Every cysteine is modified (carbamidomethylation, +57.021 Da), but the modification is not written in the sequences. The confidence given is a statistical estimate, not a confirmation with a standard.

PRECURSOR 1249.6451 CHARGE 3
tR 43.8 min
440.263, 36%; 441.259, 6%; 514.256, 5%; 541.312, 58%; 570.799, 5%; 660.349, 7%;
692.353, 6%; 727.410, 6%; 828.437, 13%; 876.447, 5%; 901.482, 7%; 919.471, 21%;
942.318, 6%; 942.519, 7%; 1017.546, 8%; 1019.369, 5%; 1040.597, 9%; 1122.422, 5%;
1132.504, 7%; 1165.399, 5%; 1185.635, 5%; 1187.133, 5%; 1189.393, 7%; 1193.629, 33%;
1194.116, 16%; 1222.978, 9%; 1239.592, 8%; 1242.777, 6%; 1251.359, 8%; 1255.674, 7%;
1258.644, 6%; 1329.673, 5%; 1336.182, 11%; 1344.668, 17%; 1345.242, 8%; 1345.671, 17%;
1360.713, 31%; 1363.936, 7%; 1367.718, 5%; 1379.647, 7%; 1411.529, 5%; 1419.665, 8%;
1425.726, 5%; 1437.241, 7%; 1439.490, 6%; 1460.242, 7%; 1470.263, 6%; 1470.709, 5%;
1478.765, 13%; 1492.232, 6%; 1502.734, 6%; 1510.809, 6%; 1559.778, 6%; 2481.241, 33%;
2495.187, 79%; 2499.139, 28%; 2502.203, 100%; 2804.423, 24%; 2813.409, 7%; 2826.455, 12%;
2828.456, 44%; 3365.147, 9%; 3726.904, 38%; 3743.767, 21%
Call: ATGVFTTLQPGSSIPPYN[Deamidated]TEVTETTIVITWTPAPR
Est. probability: 50%
Next best: none
Neutral mass: 3745.913 Da
Labelled peaks: 440.263 (y4), 541.312 (y5), 828.437 (y7), 1040.597 (y9), 1194.116 (y21++), 2828.456 (y26), 1478.765 (y27++), 1360.713 (b14), 1470.263 (y27-NH3++), 901.482 (b9-H2O)

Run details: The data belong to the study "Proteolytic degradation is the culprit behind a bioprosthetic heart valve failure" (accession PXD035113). Material from Homo sapiens was analysed. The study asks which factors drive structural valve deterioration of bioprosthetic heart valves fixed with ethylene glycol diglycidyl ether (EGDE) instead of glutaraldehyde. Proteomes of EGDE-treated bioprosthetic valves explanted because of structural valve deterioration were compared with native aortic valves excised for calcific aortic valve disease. Protein cleavage by trypsin. Instrument used: maXis.